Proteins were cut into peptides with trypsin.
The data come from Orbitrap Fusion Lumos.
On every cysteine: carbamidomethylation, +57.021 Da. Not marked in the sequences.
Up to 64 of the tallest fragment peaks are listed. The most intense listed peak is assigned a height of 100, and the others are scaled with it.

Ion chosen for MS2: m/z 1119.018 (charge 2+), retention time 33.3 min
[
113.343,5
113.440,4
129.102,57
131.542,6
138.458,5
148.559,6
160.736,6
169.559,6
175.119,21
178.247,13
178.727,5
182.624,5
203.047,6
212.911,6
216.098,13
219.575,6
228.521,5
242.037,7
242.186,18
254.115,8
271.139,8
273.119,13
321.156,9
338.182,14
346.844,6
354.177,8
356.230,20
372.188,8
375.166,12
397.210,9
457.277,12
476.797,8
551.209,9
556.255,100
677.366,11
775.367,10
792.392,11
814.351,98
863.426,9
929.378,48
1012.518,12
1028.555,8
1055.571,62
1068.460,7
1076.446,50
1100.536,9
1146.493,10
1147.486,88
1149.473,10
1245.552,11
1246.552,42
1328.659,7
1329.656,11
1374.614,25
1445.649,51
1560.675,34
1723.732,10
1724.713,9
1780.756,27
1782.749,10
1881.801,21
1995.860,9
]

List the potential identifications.
- LKNTGYDAQVAFN[+0.9840]SGNSMYR	strong
- LKNTGYDAQVAFNSGN[+0.9840]SMYR	very weak

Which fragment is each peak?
{"y1": 175.12, "internal NT": 216.10, "b2": 242.19, "internal NTG": 273.12, "y2-NH3": 321.16, "y2": 338.18, "b3": 356.23, "b4": 457.28, "y4": 556.26, "b6": 677.37, "b7-NH3": 775.37, "b7": 792.39, "y7": 814.35, "b8": 863.43, "y8": 929.38, "y9": 1076.45, "y10": 1147.49, "y11": 1246.55, "y12": 1374.61, "y13": 1445.65, "y14": 1560.68, "y15": 1723.73, "y16": 1780.76, "y17": 1881.80, "y18": 1995.86}

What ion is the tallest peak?
m/z 556.255 is labelled y4, which refers to the last 4 residues (SMYR), charge 1+.

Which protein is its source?
SPOR domain-containing protein (PIOMA14_I_0526, A0A0S3UHU6), residues 129 to 148; the same sequence is also encoded elsewhere (other genes: 6).

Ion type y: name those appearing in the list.
y1, y2, y4, y7, y8, y9, y10, y11, y12, y13, y14, y15, y16, y17 and y18.

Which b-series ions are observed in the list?
b2, b3, b4, b6, b7 and b8.